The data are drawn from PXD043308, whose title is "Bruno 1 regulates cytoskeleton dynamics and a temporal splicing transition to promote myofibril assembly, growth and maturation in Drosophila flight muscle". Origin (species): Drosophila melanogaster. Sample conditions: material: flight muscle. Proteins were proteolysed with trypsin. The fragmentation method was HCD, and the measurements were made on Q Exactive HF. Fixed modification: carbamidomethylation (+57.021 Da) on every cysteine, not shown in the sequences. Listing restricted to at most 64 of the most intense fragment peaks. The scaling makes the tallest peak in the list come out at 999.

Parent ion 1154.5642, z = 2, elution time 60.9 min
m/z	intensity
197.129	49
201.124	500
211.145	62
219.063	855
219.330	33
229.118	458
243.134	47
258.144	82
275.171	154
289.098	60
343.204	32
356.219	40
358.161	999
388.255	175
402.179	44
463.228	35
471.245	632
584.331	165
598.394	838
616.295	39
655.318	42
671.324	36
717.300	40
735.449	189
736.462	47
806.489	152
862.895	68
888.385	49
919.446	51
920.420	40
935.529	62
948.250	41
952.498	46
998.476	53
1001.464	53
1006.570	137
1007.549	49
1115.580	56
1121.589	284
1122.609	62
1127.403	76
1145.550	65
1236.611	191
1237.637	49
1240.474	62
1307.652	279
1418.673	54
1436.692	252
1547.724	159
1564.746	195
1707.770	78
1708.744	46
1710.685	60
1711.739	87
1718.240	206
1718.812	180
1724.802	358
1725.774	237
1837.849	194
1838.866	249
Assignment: DIEILCQEADDAEAHPIIQK
Reliability: 99%
Chemical formula: C98H158N26O36S
Calculated monoisotopic mass: 2307.1053 Da
Mass error: +3.7 ppm
Explained intensity: 74%
Stretches of unproven order: D1-I2, P16-I17, Q19-K20
Assigned peaks: 201.124 = a2 | 211.145 = internal PI | 229.118 = b2 | 243.134 = internal IE | 258.144 = y2-NH3 | 275.171 = y2 | 289.098 = internal CQ | 356.219 = internal IEI | 358.161 = b3 | 388.255 = y3 | 402.179 = internal LCQ | 471.245 = b4 | 584.331 = b5 | 598.394 = y5 | 735.449 = y6 | 806.489 = y7 | 862.895 = y15^2 | 919.446 = y16^2 | 935.529 = y8 | 1001.464 = b8 | 1006.570 = y9 | 1121.589 = y10 | 1145.550 = precursor-H2O^2 | 1236.611 = y11 | 1307.652 = y12 | 1418.673 = y13-H2O | 1436.692 = y13 | 1547.724 = y14-NH3 | 1564.746 = y14 | 1707.770 = y15-NH3 | 1724.802 = y15 | 1837.849 = y16 | 1838.866 = y16 iso1